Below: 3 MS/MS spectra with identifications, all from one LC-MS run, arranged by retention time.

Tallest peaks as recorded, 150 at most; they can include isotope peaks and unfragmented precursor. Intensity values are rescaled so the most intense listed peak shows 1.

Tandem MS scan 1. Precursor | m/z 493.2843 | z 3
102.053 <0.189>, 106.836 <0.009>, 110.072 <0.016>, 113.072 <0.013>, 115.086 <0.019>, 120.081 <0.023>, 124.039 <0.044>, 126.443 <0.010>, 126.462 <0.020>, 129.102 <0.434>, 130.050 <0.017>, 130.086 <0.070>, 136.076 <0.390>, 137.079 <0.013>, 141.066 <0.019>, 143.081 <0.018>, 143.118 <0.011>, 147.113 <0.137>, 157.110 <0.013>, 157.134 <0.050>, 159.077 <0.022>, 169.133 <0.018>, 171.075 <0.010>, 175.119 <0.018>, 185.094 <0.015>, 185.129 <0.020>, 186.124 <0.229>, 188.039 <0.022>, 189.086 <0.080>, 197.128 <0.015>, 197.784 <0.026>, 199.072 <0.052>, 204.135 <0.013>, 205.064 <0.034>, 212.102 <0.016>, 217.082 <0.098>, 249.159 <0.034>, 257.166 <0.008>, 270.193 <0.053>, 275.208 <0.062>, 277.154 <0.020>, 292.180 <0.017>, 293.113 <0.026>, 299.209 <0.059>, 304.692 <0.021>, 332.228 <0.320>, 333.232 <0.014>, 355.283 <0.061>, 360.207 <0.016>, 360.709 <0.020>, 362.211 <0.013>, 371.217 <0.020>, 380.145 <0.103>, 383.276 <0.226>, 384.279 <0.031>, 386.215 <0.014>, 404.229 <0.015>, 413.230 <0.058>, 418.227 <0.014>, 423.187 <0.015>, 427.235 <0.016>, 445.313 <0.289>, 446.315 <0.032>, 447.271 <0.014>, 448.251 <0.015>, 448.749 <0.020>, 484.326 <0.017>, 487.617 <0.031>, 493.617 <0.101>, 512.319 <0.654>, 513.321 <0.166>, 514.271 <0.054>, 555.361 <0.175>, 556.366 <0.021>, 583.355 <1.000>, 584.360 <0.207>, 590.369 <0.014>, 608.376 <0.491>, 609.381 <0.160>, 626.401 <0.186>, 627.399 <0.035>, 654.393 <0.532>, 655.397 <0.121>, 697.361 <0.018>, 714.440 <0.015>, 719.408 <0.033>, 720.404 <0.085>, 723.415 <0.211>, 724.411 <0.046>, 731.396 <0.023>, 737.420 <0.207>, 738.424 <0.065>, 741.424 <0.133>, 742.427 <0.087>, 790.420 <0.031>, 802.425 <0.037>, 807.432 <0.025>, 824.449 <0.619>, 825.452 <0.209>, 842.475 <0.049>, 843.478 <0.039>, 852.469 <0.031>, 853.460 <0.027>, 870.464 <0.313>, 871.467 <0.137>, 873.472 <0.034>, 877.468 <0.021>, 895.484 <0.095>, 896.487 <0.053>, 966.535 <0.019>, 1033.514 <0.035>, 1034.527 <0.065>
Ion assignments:
115.086 → int(AA-CO)
129.102 → y1-H2O
130.086 → y1-NH3
136.076 → immonium Y
137.079 → immonium Y 13C
141.066 → int(AS-H2O)
143.081 → int(AA)
147.113 → y1
159.077 → int(AS)
186.124 → int(GK)
189.086 → int(SE-CO)
199.072 → int(SE-H2O)
217.082 → int(SE)
249.159 → int(YL-CO)
270.193 → b2
275.208 → y2
277.154 → int(YL)
292.180 → b5++
293.113 → int(EY)
299.209 → int(LGK)
304.692 → y5++
332.228 → y3
333.232 → y3 13C
355.283 → a3
360.207 → y6-H2O++
362.211 → b7-H2O++
371.217 → b7++
380.145 → int(SEY)
383.276 → b3
384.279 → b3 13C
445.313 → y4
446.315 → y4 13C
448.251 → y8++
484.326 → a4
512.319 → b4
513.321 → b4 13C
555.361 → a5
556.366 → a5 13C
583.355 → b5
584.360 → b5 13C
608.376 → y5
609.381 → y5 13C
626.401 → a6
627.399 → a6 13C
654.393 → b6
655.397 → b6 13C
719.408 → y6-H2O
723.415 → b7-H2O
737.420 → y6
738.424 → y6 13C
741.424 → b7
742.427 → b7 13C
807.432 → y7-NH3
824.449 → y7
825.452 → y7 13C
842.475 → a8
843.478 → a8 13C
870.464 → b8
871.467 → b8 13C
877.468 → y8-H2O
895.484 → y8
896.487 → y8 13C
966.535 → y9
Suggested sequence: RLIEAASEYLGKK
Match confidence: almost certain, 99%
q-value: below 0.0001
Source protein: Ribosome-associated complex subunit SSZ1 (SMACR_01370, A0A8S8ZW18)
Neutral mass: 1476.831 Da

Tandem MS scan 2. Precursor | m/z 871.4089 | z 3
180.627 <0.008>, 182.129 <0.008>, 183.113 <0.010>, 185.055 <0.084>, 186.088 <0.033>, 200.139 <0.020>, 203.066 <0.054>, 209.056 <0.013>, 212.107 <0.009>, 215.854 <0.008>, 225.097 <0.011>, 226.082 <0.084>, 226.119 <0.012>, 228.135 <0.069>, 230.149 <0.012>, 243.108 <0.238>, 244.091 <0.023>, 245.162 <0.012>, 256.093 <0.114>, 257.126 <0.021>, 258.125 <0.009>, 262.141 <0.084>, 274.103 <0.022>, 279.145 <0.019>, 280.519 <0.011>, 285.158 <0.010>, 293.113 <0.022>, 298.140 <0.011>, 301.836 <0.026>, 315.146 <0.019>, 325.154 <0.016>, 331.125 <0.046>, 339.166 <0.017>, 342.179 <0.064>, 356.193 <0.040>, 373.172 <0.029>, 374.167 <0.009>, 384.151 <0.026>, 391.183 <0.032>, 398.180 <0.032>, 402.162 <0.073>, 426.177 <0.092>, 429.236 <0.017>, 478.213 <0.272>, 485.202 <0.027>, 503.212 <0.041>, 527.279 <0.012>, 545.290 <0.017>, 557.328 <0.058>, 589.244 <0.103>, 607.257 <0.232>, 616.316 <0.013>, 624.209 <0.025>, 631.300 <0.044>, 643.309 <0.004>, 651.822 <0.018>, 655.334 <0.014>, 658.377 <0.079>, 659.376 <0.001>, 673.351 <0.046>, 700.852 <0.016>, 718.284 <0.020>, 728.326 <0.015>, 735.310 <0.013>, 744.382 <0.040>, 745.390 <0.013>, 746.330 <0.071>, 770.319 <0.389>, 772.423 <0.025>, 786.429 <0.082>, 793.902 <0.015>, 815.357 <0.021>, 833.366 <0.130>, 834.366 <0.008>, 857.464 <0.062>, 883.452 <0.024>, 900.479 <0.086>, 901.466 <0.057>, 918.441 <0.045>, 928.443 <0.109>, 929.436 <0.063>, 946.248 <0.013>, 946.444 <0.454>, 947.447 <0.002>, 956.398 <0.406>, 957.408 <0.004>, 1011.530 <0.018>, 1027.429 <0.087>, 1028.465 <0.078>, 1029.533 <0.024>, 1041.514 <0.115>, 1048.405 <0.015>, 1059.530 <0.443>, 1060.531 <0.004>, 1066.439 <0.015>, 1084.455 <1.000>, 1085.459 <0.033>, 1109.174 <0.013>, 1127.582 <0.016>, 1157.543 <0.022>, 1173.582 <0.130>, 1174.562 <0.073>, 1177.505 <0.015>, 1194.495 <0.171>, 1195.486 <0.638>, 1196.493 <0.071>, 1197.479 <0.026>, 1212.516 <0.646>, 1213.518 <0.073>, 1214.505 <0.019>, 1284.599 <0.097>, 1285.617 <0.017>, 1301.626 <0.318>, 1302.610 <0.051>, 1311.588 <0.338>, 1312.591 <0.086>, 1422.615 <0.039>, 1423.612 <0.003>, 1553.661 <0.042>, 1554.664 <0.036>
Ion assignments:
185.055 → b2-H2O
186.088 → int(QG)
200.139 → int(IN-CO)
203.066 → b2
228.135 → int(IN)
230.149 → int(TK)
243.108 → int(NQ)
256.093 → b3-H2O
257.126 → int(QGA)
258.125 → int(AW)
262.141 → y2
274.103 → b3
285.158 → int(VQG)
293.113 → int(YE)
315.146 → int(GAW)
331.125 → b4
342.179 → int(NQV)
356.193 → int(INQ)
373.172 → y3-H2O
374.167 → a5
384.151 → b5-H2O
391.183 → y3
402.162 → b5
429.236 → int(DSLI)
478.213 → y4
485.202 → b6-H2O
503.212 → b6
589.244 → y5-H2O
607.257 → y5
631.300 → b7
700.852 → b14++
728.326 → b8-H2O
746.330 → b8
770.319 → y6
815.357 → b9-H2O
833.366 → b9
834.366 → b9 13C
928.443 → b10-H2O
946.444 → b10
947.447 → b10 13C
956.398 → y7
957.408 → y7 13C
1027.429 → y8
1041.514 → b11-H2O
1059.530 → b11
1060.531 → b11 13C
1066.439 → y9-H2O
1084.455 → y9
1085.459 → y9 13C
1173.582 → b12
1194.495 → y10-H2O
1195.486 → y10-NH3
1196.493 → y10-NH3 13C
1212.516 → y10
1213.518 → y10 13C
1284.599 → b13-NH3
1301.626 → b13
1311.588 → y11
1312.591 → y11 13C
1422.615 → y12-NH3
1423.612 → y12-NH3 13C
Suggested sequence: DSAGATKDSLINQVQGAWYESEDK
Match confidence: almost certain, 99%
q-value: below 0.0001
Source protein: MSC1 protein (SMACR_07332, A0A8S8ZCX6)
Neutral mass: 2611.205 Da

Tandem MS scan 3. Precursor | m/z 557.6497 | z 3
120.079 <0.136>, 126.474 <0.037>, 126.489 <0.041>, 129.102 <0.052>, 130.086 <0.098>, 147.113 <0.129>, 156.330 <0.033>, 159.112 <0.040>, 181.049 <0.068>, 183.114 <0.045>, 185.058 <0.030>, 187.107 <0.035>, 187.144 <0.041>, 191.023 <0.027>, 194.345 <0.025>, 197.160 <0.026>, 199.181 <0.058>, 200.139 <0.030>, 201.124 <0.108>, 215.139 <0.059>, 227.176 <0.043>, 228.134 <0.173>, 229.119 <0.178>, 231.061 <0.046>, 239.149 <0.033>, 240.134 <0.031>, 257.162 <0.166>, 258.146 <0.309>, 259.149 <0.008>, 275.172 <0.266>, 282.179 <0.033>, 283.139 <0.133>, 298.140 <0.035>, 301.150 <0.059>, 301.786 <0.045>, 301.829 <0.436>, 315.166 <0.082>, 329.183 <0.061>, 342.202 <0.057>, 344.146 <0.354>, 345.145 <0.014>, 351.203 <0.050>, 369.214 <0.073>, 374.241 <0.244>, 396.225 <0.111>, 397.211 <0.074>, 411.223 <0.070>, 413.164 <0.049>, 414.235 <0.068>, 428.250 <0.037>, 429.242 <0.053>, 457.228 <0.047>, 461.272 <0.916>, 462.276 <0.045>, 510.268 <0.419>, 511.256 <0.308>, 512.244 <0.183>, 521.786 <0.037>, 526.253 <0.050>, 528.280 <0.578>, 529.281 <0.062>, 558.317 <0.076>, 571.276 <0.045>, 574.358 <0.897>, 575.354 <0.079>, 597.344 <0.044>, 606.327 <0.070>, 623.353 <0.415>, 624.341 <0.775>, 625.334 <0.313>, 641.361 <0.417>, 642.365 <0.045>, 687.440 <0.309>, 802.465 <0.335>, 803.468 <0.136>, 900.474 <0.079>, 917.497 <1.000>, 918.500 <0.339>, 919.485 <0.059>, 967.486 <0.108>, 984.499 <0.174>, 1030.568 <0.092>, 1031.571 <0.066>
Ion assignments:
129.102 → y1-H2O
130.086 → y1-NH3
147.113 → y1
159.112 → int(SV-CO)
183.114 → int(IS-H2O)
187.107 → int(SV)
187.144 → int(TI-CO)
199.181 → int(IL-CO)
200.139 → int(IN-CO)
201.124 → int(IS)
215.139 → int(TI)
227.176 → int(IL)
228.134 → int(IN)
229.119 → int(LD)
231.061 → int(DD)
257.162 → y2-H2O
258.146 → y2-NH3
259.149 → y2-NH3 13C
275.172 → y2
283.139 → b3-H2O
301.150 → b3
315.166 → int(SVQ)
329.183 → int(TIN)
342.202 → int(ILD)
344.146 → int(LDD)
345.145 → int(LDD) 13C
374.241 → y3
396.225 → b4-H2O
397.211 → b4-NH3
414.235 → b4
428.250 → int(ISVQ)
457.228 → int(ILDD)
461.272 → y4
462.276 → y4 13C
510.268 → b5-H2O
511.256 → b5-NH3
528.280 → b5
529.281 → b5 13C
574.358 → y5
623.353 → b6-H2O
624.341 → b6-NH3
641.361 → b6
642.365 → b6 13C
687.440 → y6
802.465 → y7
803.468 → y7 13C
900.474 → y8-NH3
917.497 → y8
918.500 → y8 13C
967.486 → b9-NH3
984.499 → b9
1030.568 → y9
1031.571 → y9 13C
Suggested sequence: QATINILDDLISVQK
Match confidence: almost certain, 99%
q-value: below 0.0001
Source protein: TATA-binding protein interacting (TIP20) domain-containing protein (SMACR_07972, A0A8S8ZMD9)
Neutral mass: 1669.927 Da

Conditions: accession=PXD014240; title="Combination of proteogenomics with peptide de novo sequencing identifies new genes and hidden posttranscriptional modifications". Derived from Sordaria macrospora. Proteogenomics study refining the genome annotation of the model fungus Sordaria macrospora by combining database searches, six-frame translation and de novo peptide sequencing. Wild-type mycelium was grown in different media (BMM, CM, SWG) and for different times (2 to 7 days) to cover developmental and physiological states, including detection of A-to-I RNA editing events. Peptides were generated by digestion with trypsin.